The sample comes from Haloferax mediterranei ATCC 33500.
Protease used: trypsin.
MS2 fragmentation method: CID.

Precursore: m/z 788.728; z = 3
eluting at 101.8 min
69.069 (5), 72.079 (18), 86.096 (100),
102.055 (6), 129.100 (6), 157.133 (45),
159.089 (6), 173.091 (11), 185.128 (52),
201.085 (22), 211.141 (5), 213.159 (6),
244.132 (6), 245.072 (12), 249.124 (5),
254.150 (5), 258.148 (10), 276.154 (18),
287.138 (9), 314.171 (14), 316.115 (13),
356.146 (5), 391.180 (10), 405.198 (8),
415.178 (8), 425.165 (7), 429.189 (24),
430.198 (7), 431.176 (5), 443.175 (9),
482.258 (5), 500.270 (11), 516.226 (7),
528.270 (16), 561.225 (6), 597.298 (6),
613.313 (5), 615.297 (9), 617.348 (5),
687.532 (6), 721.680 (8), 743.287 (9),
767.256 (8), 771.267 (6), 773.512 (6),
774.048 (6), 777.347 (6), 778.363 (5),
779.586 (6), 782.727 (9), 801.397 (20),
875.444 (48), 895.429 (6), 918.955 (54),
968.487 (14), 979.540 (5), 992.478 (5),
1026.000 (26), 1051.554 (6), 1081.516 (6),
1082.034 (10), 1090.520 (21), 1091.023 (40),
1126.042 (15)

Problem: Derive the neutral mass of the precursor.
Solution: 2363.162 Da, which is the difference m/z − 1.00728 multiplied by 3.

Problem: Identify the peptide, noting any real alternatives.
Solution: IAEDVSPEEIVMHLPELADEK [confident, 99%]

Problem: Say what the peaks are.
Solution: immonium L/I at 86.10 | y16++ at 918.96 | b2 at 185.13 | y15++ at 875.44 | a2 at 157.13 | y19++ isotope at 1091.02 | y18++ at 1026.00 | int. AE at 201.09 | y19++ at 1090.52 | y7 at 801.40 | y2 at 276.15 | immonium V at 72.08 | b5 at 528.27 | y20++ at 1126.04 | b3 at 314.17 | y17++ at 968.49 | int. AED at 316.12 | a5 at 500.27 | int. AE-CO at 173.09 | y2-H2O at 258.15 | y3 at 391.18 | precursor-H2O+++ at 782.73 | int. SPEE at 443.18 | b6 at 615.30 | int. AEDV at 415.18 | y19-H2O++ at 1081.52 | immonium E at 102.06 | y1-H2O at 129.10 | b16++ at 895.43 | int. IV at 213.16 | int. EDVS at 431.18 | int. PEE at 356.15

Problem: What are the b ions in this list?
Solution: b2, b3, b5, b6 and b16.

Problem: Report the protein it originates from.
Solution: Large ribosomal subunit protein eL8 (rpl7AE, I3R865), residues 51 to 71.